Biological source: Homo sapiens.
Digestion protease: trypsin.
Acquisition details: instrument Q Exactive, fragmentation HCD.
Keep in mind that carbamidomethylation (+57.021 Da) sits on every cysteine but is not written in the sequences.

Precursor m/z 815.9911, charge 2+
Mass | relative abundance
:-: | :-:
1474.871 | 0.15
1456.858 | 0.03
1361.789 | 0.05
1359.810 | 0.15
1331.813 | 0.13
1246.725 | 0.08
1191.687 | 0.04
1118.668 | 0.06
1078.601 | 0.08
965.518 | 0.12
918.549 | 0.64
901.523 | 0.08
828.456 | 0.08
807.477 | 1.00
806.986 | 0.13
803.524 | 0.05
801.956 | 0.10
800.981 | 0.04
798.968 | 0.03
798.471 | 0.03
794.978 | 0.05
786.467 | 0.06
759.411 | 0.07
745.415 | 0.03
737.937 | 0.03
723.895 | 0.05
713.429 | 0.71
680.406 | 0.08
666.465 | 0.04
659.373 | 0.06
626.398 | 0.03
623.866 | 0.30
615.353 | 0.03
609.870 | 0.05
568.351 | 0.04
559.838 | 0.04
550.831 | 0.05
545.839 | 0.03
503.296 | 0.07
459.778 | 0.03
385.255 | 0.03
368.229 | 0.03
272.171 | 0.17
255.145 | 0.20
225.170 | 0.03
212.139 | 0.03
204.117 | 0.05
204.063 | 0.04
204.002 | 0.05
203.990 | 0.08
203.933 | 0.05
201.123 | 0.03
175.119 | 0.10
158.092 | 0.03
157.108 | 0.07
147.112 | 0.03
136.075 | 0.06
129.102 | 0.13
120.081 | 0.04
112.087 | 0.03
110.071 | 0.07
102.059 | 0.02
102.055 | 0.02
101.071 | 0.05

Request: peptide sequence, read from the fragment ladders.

The precursor ion at m/z 815.9911 carries charge 2+, so its neutral mass is 1629.968 Da.

For the y series, read from the C-terminus and start from water plus a proton (19.018):
y1 175.119: +156.101 = R
y2 272.171: +97.052 = P
y3 385.255: +113.084 = L/I
y5 626.398: +241.143 = possibly L/I + Q
y6 713.429: +87.031 = S
y7 828.456: +115.027 = D
y8 965.518: +137.062 = H
y9 1078.601: +113.083 = L/I
y10 1191.687: +113.086 = L/I
y12 1361.789: +170.102 = possibly A + V, or G + L/I
y13 1474.871: +113.082 = L/I
The gap from the last y ion to the whole peptide (MH+) is 156.10, which corresponds to R

b series read N-terminus first; origin at a proton (1.007):
b(n) 666.465: +665.458 = a gap, not read here
b(n) 803.524: +137.059 = H
b(n) 918.549: +115.025 = D
b(n) 1118.668: +200.119 = possibly L/I + S, or T + V
b(n) 1246.725: +128.057 = Q
b(n) 1359.810: +113.085 = L/I
b(n) 1456.858: +97.048 = P
The gap from the last b ion to the whole peptide (MH+, less water) is 156.11, which corresponds to R

Between the cleavages of b 1118.668 and y 626.398, by the precursor mass: 113.08 = L/I

Reading, N- to C-terminus: RL<gap 170.102>LLHDSLQLPR (unresolved stretches are given as masses). Leu and Ile weigh the same, so both are written L.

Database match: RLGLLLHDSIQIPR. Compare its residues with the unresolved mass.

The gap of 170.102 is GL, calculated 170.106.
Its calculated mass is 1629.968 Da, and the precursor gives 1629.968.

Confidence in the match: high, 99%
Fragment annotation: 101.071 (imm(Q)); 110.071 (imm(H)); 112.087 (imm(R-NH3)); 157.108 (y1-H2O); 158.092 (y1-NH3); 175.119 (y1); 201.123 (int. SI); 255.145 (y2-NH3); 272.171 (y2); 368.229 (y3-NH3); 385.255 (y3); 459.778 (b8++); 503.296 (b9++); 550.831 (b10-H2O++); 559.838 (b10++); 615.353 (b11-NH3++); 623.866 (b11++); 626.398 (y5); 666.465 (b6); 680.406 (b12++); 713.429 (y6); 737.937 (y13++); 803.524 (b7); 806.986 (precursor-H2O++); 807.477 (precursor-NH3++); 828.456 (y7); 901.523 (b8-NH3); 918.549 (b8); 965.518 (y8); 1078.601 (y9); 1118.668 (b10); 1191.687 (y10); 1246.725 (b11); 1331.813 (a12); 1359.810 (b12); 1361.789 (y12); 1456.858 (b13); 1474.871 (y13)